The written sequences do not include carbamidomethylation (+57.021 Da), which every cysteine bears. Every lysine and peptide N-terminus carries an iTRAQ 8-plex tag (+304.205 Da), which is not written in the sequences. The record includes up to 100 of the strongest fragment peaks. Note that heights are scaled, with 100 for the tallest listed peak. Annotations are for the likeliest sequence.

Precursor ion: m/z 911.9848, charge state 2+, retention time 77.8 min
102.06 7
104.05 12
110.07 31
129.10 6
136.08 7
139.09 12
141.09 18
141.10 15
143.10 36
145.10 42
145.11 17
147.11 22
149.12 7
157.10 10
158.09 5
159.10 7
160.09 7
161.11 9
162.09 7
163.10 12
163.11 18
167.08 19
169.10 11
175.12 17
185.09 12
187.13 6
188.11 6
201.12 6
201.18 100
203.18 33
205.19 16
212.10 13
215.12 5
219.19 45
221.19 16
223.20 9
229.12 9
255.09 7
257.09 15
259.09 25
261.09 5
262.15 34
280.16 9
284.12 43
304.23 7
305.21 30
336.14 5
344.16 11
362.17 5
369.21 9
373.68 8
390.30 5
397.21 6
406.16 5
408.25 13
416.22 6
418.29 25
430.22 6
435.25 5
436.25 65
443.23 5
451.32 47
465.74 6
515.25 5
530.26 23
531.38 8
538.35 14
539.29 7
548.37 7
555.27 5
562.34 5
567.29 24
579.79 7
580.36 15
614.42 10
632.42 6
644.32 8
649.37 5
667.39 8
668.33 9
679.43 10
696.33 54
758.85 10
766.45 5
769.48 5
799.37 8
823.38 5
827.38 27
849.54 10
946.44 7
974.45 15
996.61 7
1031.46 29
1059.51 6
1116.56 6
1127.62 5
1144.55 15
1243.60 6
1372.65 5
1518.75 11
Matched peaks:
451.32: y1+
580.36: y2+
679.43: y3+
849.54: y5+
996.61: y6+
436.25: b1+
567.29: b2+
696.33: b3+
827.38: b4+
974.45: b5+
1031.46: b6+
1144.55: b7+
1243.60: b8+
1372.65: b9+
562.34: y2-H2O+
408.25: a1+
539.29: a2+
668.33: a3+
799.37: a4+
946.44: a5+
1116.56: a7+
336.14: int. MFG
102.06: imm(E)
104.05: imm(M)
305.21: intact tag
Candidate peptides: {"MMEMFGLVEK": "confident"}
Matched intensity: 30%
Backbone bonds with an ion: 9 of 9
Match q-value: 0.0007
Source protein: Collagen alpha-1(XIV) chain (COL14A1, Q05707)
Organism: Homo sapiens

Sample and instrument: Sample from Homo sapiens. Recorded for this sample: material: uterosacral ligament connective tissue. For digestion, trypsin was used. The mass spectrometer was Q Exactive.